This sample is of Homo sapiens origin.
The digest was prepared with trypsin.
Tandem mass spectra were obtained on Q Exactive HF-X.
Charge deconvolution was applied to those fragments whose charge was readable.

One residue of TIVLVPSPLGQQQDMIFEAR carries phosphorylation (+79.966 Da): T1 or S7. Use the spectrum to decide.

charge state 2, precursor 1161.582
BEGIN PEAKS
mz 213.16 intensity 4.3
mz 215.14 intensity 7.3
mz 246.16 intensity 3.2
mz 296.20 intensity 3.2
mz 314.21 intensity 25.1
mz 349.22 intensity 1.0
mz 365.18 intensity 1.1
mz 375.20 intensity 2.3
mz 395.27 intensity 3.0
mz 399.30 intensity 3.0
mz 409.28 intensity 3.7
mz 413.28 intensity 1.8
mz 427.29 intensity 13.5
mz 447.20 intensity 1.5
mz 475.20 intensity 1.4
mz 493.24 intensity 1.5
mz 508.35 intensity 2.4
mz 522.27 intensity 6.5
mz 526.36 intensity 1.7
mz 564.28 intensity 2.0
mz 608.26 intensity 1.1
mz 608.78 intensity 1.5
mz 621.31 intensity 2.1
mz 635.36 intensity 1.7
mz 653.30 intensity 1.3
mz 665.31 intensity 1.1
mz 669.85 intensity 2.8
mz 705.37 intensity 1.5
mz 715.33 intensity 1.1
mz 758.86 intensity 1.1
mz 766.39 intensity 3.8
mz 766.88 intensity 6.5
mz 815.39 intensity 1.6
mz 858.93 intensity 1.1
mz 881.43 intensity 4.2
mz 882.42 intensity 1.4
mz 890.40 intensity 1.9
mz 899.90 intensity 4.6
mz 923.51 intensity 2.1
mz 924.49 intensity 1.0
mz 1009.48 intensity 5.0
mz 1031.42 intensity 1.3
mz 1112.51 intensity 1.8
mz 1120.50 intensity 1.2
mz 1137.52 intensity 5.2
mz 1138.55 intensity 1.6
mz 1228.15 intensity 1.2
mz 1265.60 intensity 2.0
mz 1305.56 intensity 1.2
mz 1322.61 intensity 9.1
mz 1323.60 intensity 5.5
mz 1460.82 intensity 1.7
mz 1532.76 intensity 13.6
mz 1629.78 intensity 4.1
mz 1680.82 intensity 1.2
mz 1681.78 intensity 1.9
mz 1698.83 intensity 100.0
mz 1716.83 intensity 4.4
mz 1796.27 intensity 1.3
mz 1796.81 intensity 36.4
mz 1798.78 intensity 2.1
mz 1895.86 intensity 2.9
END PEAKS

The modification sits at S7, so the peptide is TIVLVPS(+79.97)PLGQQQDMIFEAR. When tested against b_3 at 314.21, b_4 at 427.29 and y_15 at 1796.81, the placement at S7 holds and the placement at T1 does not.

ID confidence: secure
Peaks accounted for: {"internal IV": 213.16, "b_2": 215.14, "y_2": 246.16, "b_3-H2O": 296.20, "b_3": 314.21, "y_3": 375.20, "a_4": 399.30, "b_4-H2O": 409.28, "b_4": 427.29, "internal PS(+79.97)PL": 475.20, "b_5-H2O": 508.35, "y_4": 522.27, "b_5": 526.36, "y_5": 635.36, "y_11-NH3++": 653.30, "y_6": 766.39, "y_13++": 766.88, "y_7": 881.43, "y_15-NH3++": 890.40, "y_8": 1009.48, "y_9-NH3": 1120.50, "y_10": 1265.60, "y_11": 1322.61, "y_13": 1532.76, "y_15-H3PO4": 1698.83, "y_15": 1796.81, "y_16": 1895.86}